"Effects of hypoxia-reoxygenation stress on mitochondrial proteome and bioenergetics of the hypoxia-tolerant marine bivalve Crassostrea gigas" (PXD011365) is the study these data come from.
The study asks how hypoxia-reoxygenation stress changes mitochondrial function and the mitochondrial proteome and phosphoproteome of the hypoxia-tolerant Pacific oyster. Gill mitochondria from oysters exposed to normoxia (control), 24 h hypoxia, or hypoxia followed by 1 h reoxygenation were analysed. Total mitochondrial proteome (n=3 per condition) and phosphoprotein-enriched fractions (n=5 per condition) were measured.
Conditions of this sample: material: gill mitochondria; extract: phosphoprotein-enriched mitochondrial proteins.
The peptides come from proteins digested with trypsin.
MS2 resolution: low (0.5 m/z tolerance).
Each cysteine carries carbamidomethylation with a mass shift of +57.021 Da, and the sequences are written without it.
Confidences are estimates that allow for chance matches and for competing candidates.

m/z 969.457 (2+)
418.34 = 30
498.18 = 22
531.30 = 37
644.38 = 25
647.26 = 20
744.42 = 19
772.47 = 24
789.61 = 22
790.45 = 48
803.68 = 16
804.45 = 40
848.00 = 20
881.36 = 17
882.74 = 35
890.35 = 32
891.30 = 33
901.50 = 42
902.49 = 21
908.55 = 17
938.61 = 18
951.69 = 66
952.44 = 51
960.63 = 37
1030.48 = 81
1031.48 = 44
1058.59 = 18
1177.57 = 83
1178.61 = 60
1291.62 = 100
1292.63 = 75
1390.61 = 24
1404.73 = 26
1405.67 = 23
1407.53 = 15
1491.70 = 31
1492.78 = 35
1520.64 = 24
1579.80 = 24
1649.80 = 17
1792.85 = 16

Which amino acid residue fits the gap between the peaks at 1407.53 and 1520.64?
The gap equals 113.11 and corresponds to leucine or isoleucine (L/I), which has a residue mass of 113.08.

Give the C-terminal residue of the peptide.
Lysine (K)

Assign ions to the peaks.
1291.62 (y11) | 1177.57 (y10) | 1030.48 (y9) | 1292.63 (y11+i) | 1178.61 (y10+i) | 1031.48 (y9+i) | 901.50 (y8) | 960.63 (precursor-18(2+)) | 531.30 (y5) | 891.30 (b8-17) | 890.35 (b8-18) | 1491.70 (y13) | 418.34 (y4) | 1404.73 (y12) | 644.38 (y6) | 772.47 (y7) | 1390.61 (b12-17) | 1520.64 (b13) | 1405.67 (y12+i) | 902.49 (y8+i) | 647.26 (b6) | 744.42 (b7-17) | 1649.80 (b14) | 908.55 (b8) | 1407.53 (b12)

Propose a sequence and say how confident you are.
EADMSLNFEEQILEAAK, probability 0.99

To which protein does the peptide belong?
Talin-1 (A0A8W8NQ89), residues 2319 to 2335; the same sequence is also encoded elsewhere (other genes: 4).